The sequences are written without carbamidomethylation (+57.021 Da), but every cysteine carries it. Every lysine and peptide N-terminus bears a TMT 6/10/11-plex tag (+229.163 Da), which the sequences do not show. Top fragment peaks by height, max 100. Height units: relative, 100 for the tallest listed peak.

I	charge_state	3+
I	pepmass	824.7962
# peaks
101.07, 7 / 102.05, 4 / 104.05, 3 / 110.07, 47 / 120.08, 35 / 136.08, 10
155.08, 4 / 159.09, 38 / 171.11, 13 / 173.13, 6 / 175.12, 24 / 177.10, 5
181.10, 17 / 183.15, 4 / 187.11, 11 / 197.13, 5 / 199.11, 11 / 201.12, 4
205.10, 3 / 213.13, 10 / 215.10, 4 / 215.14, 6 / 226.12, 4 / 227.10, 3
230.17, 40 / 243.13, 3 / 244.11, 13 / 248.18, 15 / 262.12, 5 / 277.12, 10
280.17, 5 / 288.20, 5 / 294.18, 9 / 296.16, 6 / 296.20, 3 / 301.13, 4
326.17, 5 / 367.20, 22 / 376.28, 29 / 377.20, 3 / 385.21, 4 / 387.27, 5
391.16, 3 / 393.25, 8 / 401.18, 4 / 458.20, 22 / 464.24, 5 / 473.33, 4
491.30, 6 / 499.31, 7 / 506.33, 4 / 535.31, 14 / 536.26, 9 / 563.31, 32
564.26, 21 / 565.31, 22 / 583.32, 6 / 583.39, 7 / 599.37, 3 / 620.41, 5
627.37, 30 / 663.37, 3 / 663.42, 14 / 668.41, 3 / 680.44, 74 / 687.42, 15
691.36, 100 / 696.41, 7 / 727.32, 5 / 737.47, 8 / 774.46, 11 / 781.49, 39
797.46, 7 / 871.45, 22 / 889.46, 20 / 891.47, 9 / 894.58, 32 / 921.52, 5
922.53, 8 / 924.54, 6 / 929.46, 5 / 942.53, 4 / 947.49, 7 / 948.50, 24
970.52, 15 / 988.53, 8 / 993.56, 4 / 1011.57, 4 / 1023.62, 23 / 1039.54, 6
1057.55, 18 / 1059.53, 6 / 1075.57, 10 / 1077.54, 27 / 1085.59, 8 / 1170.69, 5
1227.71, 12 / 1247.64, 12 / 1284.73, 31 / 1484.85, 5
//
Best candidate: M[Oxidation]SVQPTVSLGGFEITPPVVLR
Certainty: 99%
Modified residues: oxidation on M1
Calculated monoisotopic mass: 2471.3661 Da
Error: +0.3 ppm
Bonds covered: 18 of 20
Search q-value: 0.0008
Protein match: Nucleophosmin (NPM1, P06748)
Neutral mass: 2471.367 Da
Stretches of unproven order: P5-T6, P17-V18
Annotation: 101.07 (Q immonium), 102.05 (E immonium), 104.05 (M immonium), 120.08 (F immonium), 171.11 (internal LG), 173.13 (internal TV-CO), 175.12 (y1), 177.10 (internal GF-CO), 181.10 (internal PT-H2O), 187.11 (internal SV), 197.13 (internal PV), 199.11 (internal PT), 201.12 (internal TV), 205.10 (internal GF), 215.14 (internal IT), 226.12 (internal QP), 230.17 (whole tag), 243.13 (internal EI), 262.12 (internal GGF), 277.12 (internal FE), 288.20 (y2), 294.18 (internal PPV), 296.16 (internal TPP), 296.20 (internal PVV), 377.20 (b1), 385.21 (internal PTVS), 387.27 (y3), 391.16 (internal GGFE), 393.25 (internal PPVV), 464.24 (b2), 499.31 (b3-CH4SO), 506.33 (internal PPVVL), 535.31 (a3), 563.31 (b3), 583.39 (y5), 627.37 (b4-CH4SO), 663.37 (a4), 663.42 (y6-NH3), 680.44 (y6), 691.36 (b4), 781.49 (y7), 871.45 (b6-H2O), 889.46 (b6), 894.58 (y8), 924.54 (b7-CH4SO), 970.52 (b7-H2O), 988.53 (b7), 1011.57 (b8-CH4SO), 1023.62 (y9), 1057.55 (b8-H2O), 1075.57 (b8), 1170.69 (y10), 1227.71 (y11), 1284.73 (y12), 1484.85 (y14)

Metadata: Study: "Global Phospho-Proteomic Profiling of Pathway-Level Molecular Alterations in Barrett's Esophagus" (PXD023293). Species: Homo sapiens. Experimental condition: material: esophageal biopsy; multiplexed: Barrett's esophagus, paired adjacent normal and non-Barrett's control biopsies. Protease for the digest: trypsin. For these measurements the instrument was Q Exactive HF-X. Processing: isotope clusters collapsed and converted to charge 1; other peaks left as measured.